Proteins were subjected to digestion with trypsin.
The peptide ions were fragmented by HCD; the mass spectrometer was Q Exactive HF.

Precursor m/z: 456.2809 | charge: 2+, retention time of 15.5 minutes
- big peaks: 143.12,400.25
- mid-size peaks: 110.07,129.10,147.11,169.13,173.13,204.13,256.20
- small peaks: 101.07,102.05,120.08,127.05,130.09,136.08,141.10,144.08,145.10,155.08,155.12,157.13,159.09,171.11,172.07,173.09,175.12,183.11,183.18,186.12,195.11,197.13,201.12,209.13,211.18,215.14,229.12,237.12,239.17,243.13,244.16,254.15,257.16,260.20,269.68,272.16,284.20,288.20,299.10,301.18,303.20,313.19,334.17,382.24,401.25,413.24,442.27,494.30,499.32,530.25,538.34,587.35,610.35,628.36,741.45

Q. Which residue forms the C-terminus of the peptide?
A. That is lysine (K).

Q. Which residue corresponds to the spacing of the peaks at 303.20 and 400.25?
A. Subtraction gives 97.05, which matches the residue mass of proline (P) (97.05).

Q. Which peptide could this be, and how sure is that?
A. [Carbamidomethyl]-ILEVPVGK [0.90]

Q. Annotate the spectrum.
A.
- 143.12: a1
- 400.25: y4
- 204.13: y2
- 256.20: a2
- 129.10: y1-H2O
- 169.13: internal VP-CO
- 147.11: y1
- 197.13: internal VP
- 130.09: y1-NH3
- 254.15: internal PVG
- 243.13: internal LE
- 628.36: y6
- 499.32: y5
- 186.12: y2-H2O
- 741.45: y7
- 413.24: b3
- 303.20: y3
- 201.12: internal EV-CO
- 382.24: y4-H2O
- 284.20: b2
- 171.11: b1
- 494.30: b4-H2O
- 102.05: imm. E
- 610.35: y6-H2O
- 229.12: internal EV
- 215.14: internal LE-CO

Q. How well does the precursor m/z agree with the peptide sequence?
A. We calculate m/z 456.2817, so the error is -1.7 ppm.

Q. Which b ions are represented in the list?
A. b1, b2 and b3.